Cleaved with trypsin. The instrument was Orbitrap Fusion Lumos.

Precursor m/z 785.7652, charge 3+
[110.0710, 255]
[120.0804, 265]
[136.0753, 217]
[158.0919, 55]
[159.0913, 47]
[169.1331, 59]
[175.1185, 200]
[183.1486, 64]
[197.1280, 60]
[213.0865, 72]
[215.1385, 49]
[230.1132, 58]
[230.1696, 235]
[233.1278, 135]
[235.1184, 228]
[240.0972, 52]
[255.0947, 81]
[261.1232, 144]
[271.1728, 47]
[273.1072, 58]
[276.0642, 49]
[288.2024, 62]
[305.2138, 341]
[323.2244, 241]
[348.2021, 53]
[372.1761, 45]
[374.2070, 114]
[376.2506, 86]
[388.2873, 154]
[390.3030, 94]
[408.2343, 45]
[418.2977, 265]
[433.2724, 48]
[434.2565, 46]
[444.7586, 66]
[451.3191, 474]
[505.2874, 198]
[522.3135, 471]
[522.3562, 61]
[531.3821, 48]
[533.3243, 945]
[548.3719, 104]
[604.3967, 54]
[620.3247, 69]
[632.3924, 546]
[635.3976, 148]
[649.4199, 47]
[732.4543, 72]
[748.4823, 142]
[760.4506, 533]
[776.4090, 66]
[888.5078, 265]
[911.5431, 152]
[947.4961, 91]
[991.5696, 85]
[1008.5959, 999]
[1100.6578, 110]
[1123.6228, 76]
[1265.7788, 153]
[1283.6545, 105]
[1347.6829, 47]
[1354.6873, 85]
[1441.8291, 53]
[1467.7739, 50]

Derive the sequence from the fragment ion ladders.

Precursor neutral mass is 2354.274 Da (m/z 785.7652, charge state 3+).

y series, C-terminal end first, starting from the mass of water plus a proton (19.018):
y1 175.1185: +156.1007 = R
y2 288.2024: +113.0839 = L/I
y4 522.3135: +234.1111 = a gap (could be A + Y, or F + S, or H + P, in either order)
y5 635.3976: +113.0841 = L/I
y6 748.4823: +113.0847 = L/I
y7 911.5431: +163.0608 = Y
y8 1008.5959: +97.0528 = P
y9 1123.6228: +115.0269 = D
y10 1283.6545: +160.0317 = C(+57.02)
y11 1354.6873: +71.0328 = A
y12 1467.7739: +113.0866 = L/I
Remainder from the last y ion to MH+: 887.51 = an unassigned stretch

b series (read from the N-terminus; start 1.007, a proton):
b1 418.2977: +417.2904 = L/I with the terminal +304.21
b2 533.3243: +115.0266 = D
b3 632.3924: +99.0681 = V
b4 760.4506: +128.0582 = Q
b5 888.5078: +128.0572 = Q
b(n) 1347.6829: +459.1751 = an unassigned stretch

Sequence with mass gaps: (tmtpro)-LDVQQLAC(cam)DPYLL<234.1111>LR. I and L are not distinguished.

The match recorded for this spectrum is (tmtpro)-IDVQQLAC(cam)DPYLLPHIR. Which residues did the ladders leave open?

PH weighs 234.112, for the gap of 234.1111.
Total: 2354.274 Da calculated, 2354.274 Da from the precursor.

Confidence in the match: confident
Peak annotations: {"imm(H)": 110.0710, "imm(Y)": 136.0753, "y(1)-NH3+": 158.0919, "y(1)+": 175.1185, "internal DP": 213.0865, "internal PY-CO": 233.1278, "internal PH": 235.1184, "internal PY": 261.1232, "y(2)-NH3+": 271.1728, "internal C(cam)D": 276.0642, "y(2)+": 288.2024, "tag ion": 305.2138, "internal LPH": 348.2021, "internal PYL": 374.2070, "a(1)+": 390.3030, "y(3)-NH3+": 408.2343, "b(1)+": 418.2977, "y(4)-NH3+": 505.2874, "y(4)+": 522.3135, "b(2)+": 533.3243, "a(3)+": 604.3967, "b(3)+": 632.3924, "y(5)+": 635.3976, "a(4)+": 732.4543, "y(6)+": 748.4823, "b(4)+": 760.4506, "b(5)+": 888.5078, "y(7)+": 911.5431, "y(8)-NH3+": 991.5696, "y(8)+": 1008.5959, "y(9)+": 1123.6228, "y(10)+": 1283.6545, "b(9)+": 1347.6829, "y(11)+": 1354.6873, "y(12)+": 1467.7739}